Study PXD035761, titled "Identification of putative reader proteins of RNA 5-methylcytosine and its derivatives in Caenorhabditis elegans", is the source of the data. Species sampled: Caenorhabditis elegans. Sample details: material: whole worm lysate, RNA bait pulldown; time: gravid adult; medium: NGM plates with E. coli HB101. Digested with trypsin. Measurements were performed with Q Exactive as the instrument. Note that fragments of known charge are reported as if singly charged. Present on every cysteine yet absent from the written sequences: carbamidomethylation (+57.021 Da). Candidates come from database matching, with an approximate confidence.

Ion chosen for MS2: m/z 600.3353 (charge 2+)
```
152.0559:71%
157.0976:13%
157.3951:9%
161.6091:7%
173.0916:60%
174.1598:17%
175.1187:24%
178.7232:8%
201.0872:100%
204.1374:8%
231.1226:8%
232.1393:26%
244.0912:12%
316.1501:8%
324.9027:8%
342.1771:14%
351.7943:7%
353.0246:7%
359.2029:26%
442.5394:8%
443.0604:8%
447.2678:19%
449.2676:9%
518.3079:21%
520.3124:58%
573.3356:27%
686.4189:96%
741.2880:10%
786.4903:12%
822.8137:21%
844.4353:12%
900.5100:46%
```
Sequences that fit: {"AEVDVITIPSR": "almost certain, 99%"}
Elemental formula: C52H90N14O18; Theoretical neutral mass: 1198.6558 Da; Precursor mass error: +0.2 ppm; From protein: Kinesin-like protein (KLP-7, Q8MYB5); Location: 338-348; Neutral mass: 1198.656 Da; Residues the ladder does not order: A1-E2, D4-V5, T7-I8, P9-S10
Peak assignments: 173.0916 a2; 175.1187 y1; 201.0872 b2; 342.1771 y3-NH3; 359.2029 y3; 573.3356 y5; 686.4189 y6; 900.5100 y8